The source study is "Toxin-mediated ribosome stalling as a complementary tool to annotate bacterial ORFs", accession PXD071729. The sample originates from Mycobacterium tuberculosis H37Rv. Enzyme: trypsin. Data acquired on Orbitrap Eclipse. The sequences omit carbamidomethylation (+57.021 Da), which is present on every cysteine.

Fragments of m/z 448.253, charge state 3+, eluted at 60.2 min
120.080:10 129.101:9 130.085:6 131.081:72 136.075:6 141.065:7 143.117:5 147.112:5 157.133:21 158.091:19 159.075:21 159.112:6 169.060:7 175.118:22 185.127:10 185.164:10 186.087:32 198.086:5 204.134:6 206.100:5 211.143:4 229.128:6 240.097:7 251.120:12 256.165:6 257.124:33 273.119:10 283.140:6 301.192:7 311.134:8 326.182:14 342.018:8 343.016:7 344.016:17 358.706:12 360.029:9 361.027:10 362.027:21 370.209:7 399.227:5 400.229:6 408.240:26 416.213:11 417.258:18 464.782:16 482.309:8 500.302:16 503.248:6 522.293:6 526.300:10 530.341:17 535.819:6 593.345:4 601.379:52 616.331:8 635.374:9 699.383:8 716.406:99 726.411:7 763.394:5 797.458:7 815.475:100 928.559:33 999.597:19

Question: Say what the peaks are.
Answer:
175.118 → y(1)
417.258 → y(3)
530.341 → y(4)
601.379 → y(5)
301.192 → y(5)(2+)
716.406 → y(6)
358.706 → y(6)(2+)
815.475 → y(7)
408.240 → y(7)(2+)
928.559 → y(8)
464.782 → y(8)(2+)
999.597 → y(9)
500.302 → y(9)(2+)
535.819 → y(10)(2+)
159.075 → b(2)
273.119 → b(3)
158.091 → y(1)-17
400.229 → y(3)-17
699.383 → y(6)-17
797.458 → y(7)-18
141.065 → b(2)-18
131.081 → a(2)
157.133 → int(AI-28)
185.127 → int(AI)
186.087 → int(AN)
256.165 → int(AAI)
257.124 → int(ANA)
370.209 → int(NAAI)
399.227 → int(AIVD)

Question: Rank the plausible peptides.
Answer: SANAAIVDAINKR (prob. 0.99)